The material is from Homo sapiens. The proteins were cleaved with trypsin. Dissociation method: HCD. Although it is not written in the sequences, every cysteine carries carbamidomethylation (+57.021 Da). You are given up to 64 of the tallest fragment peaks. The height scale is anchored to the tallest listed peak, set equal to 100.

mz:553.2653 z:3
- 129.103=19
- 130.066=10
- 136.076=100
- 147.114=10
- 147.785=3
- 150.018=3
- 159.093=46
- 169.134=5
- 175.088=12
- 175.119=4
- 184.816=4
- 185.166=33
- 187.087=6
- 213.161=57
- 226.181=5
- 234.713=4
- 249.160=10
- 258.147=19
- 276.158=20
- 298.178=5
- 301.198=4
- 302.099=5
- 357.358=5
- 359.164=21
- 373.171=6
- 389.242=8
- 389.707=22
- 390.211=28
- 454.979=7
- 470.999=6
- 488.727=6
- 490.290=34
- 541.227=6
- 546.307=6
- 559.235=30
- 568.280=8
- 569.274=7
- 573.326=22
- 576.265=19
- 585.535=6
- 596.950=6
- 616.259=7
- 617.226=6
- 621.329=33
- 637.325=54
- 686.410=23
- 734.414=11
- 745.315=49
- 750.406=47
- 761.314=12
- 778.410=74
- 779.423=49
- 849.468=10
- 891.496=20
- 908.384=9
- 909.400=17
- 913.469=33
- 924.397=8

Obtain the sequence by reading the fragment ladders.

The neutral mass is 1656.774 Da for the 3+ precursor at m/z 553.2653.

With water plus a proton (19.018) as the starting point, the y ladder from the C-terminus reads:
y1 147.114: +128.096 = K
y2 276.158: +129.044 = E
y3 389.242: +113.084 = L/I
y4 490.290: +101.048 = T
y5 637.325: +147.035 = M(+15.99)
y6 750.406: +113.081 = L/I
y7 913.469: +163.063 = Y
From the final y ion to the whole peptide (MH+): 744.31 = an unread stretch

b ions in order from the N-terminus, measured from a proton (1.007):
b2 258.147: +257.140 = a gap, perhaps E + K, or R + T
b3 373.171: +115.024 = D
b ion 559.235: +186.064 = a gap, perhaps W, or A + D, or E + G
b ion 745.315: +186.080 = W
b ion 908.384: +163.069 = Y

Sequence with mass gaps: [gap 257.140]D[gap 186.064]WYLM(+15.99)TLEK. L stands for leucine or isoleucine, which have the same mass.

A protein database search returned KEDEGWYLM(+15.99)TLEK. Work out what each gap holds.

Gap 257.140 -> KE (257.138)
Gap 186.064 -> EG (186.064)
Total: 1656.771 Da calculated, 1656.774 Da from the precursor.

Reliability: secure, 99%
Assignments: 129.103 (y_1-H2O), 130.066 (y_2-NH3++), 136.076 (immonium Y), 147.114 (y_1), 159.093 (immonium W), 187.087 (b_3++), 258.147 (b_2), 276.158 (y_2), 302.099 (internal-DEG), 373.171 (b_3), 389.242 (y_3), 490.290 (y_4), 541.227 (b_5-H2O), 559.235 (b_5), 573.326 (y_5-CH4SO), 637.325 (y_5), 686.410 (y_6-CH4SO), 745.315 (b_6), 750.406 (y_6), 908.384 (b_7), 913.469 (y_7)